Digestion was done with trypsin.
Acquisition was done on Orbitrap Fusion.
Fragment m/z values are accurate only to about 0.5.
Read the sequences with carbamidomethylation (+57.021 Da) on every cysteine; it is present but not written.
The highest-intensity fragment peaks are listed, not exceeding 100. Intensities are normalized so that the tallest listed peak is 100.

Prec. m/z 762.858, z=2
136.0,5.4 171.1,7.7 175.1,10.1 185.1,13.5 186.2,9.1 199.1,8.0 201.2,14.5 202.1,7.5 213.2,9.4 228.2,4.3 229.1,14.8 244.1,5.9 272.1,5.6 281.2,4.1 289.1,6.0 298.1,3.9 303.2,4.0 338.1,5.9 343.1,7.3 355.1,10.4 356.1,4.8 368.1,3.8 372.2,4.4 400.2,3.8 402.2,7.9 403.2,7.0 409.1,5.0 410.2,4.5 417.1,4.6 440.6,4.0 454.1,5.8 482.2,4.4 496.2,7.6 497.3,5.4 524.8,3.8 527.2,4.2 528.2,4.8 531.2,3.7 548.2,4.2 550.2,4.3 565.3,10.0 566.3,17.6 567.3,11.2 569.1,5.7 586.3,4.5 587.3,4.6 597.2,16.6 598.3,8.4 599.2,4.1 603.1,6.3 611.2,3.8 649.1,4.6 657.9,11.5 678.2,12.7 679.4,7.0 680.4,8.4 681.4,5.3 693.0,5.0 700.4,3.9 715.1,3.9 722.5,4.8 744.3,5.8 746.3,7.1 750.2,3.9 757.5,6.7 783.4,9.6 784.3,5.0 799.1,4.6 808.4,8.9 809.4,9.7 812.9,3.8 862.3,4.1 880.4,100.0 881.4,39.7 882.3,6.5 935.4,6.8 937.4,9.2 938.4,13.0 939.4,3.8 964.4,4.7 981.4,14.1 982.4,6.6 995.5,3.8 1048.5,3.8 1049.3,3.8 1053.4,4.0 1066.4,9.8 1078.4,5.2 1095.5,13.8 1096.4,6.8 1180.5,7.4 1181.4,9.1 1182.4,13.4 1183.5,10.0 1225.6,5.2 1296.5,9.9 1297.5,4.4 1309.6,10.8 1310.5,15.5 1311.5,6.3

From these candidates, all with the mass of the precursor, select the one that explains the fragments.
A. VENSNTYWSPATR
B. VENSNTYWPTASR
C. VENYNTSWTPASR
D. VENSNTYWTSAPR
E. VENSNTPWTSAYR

E (VENSNTPWTSAYR). Matching b and y ions: 13 for A, 13 for B, 9 for C, 14 for D and 16 for E.

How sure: secure, 99%
Assignments: imm(Y) (136.0); y1 (175.1); a2 (201.2); b2 (229.1); y2 (338.1); b3 (343.1); a4 (402.2); y3 (409.1); y4 (496.2); b5-NH3 (527.2); y9++ (548.2); y5 (597.2); y5 isotope (598.3); y6 (783.4); y6 isotope (784.3); y7-H2O (862.3); y7 (880.4); y7 isotope (881.4); y8-NH3 (964.4); y8 (981.4); y8 isotope (982.4); y9 (1095.5); y9 isotope (1096.4); y10 (1182.4); y10 isotope (1183.5); y11 (1296.5); y11 isotope (1297.5)